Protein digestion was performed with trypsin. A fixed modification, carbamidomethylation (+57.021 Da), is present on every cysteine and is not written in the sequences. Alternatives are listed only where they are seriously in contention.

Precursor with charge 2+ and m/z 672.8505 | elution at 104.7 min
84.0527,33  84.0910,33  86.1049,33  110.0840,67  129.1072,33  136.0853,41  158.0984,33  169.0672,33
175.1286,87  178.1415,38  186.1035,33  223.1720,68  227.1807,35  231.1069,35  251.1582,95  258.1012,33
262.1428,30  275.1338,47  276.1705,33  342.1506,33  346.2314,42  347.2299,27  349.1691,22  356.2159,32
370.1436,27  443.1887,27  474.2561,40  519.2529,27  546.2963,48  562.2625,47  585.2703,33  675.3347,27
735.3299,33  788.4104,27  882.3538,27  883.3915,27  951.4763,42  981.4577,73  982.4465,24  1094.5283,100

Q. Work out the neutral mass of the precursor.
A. 1343.686 Da = 2 × (m/z − 1.00728).

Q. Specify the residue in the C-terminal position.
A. Residue: arginine (R).

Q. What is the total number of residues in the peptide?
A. 11 residues in total.

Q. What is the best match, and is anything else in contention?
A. HLLVFSENETR
Estimated confidence: 0.95

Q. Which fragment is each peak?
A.
ion	m/z
y2	276.1705
y4	519.2529
y6	735.3299
y8	981.4577
y9	1094.5283

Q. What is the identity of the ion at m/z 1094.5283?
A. The ion y9 gives the peak at m/z 1094.5283; it corresponds to the last 9 residues (LVFSENETR), charge 1+.

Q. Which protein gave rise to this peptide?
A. McrB family protein (F7218_00210, A0A7K1NY41, Helicobacter pylori), residues 125 to 135 (other genes whose proteins hold it: 2).

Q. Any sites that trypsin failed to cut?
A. No site was missed.

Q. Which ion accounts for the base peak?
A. The peak at m/z 1094.5283 is the ion y9, which here means the last 9 residues (LVFSENETR), charge 1+.